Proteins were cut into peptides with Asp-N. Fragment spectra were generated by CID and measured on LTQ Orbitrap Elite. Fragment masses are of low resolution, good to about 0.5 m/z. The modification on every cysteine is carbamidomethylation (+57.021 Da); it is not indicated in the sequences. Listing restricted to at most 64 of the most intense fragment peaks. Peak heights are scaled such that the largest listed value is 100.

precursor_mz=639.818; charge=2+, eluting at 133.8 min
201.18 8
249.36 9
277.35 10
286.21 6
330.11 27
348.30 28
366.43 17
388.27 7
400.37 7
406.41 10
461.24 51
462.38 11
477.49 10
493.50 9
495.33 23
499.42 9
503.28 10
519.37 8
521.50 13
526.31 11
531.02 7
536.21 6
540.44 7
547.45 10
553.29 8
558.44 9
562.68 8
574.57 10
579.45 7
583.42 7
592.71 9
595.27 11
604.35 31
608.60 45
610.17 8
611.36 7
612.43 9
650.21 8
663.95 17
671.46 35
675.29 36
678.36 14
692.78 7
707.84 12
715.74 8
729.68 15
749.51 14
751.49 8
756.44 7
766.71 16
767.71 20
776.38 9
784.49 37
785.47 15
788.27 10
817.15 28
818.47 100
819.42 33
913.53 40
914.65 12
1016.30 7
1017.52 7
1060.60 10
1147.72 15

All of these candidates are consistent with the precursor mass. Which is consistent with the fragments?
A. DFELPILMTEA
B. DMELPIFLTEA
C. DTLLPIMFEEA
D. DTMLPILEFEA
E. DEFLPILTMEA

DTMLPILEFEA, candidate D.

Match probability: 0.99
Fragment annotation: 818.47 -> y7, 461.24 -> b4, 608.60 -> y5, 913.53 -> b8, 784.49 -> b7, 671.46 -> b6, 819.42 -> y7+i, 348.30 -> b3, 330.11 -> b3-18, 495.33 -> y4, 366.43 -> y3, 785.47 -> b7+i, 914.65 -> b8+i, 462.38 -> b4+i, 1060.60 -> b9, 558.44 -> b5, 201.18 -> y2-18, 540.44 -> b5-18, 756.44 -> a7